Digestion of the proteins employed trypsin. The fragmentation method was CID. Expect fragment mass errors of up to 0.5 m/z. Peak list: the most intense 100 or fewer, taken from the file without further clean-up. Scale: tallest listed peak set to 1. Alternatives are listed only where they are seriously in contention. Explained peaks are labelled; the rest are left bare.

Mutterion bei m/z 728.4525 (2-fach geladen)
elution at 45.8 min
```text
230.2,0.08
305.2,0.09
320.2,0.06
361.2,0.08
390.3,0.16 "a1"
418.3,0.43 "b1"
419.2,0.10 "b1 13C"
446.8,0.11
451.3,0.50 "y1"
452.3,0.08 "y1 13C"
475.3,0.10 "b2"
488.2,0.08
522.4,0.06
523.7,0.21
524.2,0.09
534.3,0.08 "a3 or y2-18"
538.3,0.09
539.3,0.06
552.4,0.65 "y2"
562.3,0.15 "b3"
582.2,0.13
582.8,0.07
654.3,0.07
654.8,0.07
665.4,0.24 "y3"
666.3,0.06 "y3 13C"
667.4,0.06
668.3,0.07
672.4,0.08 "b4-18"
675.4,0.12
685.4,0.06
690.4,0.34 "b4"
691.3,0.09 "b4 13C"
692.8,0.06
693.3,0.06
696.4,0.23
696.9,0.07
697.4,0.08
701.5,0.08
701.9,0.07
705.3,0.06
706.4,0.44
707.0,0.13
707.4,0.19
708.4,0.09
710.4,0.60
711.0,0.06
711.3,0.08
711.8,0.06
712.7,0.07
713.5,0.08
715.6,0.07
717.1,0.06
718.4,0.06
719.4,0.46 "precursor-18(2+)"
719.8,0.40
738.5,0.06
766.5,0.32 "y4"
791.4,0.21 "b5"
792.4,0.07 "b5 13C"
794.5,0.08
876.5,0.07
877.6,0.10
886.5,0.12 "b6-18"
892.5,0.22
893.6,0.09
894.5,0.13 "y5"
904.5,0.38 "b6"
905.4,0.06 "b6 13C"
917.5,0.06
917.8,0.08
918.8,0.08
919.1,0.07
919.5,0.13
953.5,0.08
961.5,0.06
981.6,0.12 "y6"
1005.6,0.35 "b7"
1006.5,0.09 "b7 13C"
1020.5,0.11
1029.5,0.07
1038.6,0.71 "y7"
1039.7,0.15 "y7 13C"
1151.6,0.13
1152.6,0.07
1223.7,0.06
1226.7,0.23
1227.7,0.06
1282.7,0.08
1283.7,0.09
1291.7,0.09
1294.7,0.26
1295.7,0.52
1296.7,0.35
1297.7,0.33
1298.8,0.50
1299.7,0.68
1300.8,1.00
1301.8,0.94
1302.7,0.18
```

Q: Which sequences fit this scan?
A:
* (tmtpro)-LGSQTLTK(tmtpro) | 99%

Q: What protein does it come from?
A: GTPase IMAP family member 2 (GIMAP2, Q9UG22), residues 52 to 59.

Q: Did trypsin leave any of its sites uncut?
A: None were missed.

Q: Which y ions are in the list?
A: y1, y2, y3, y4, y5, y6 and y7.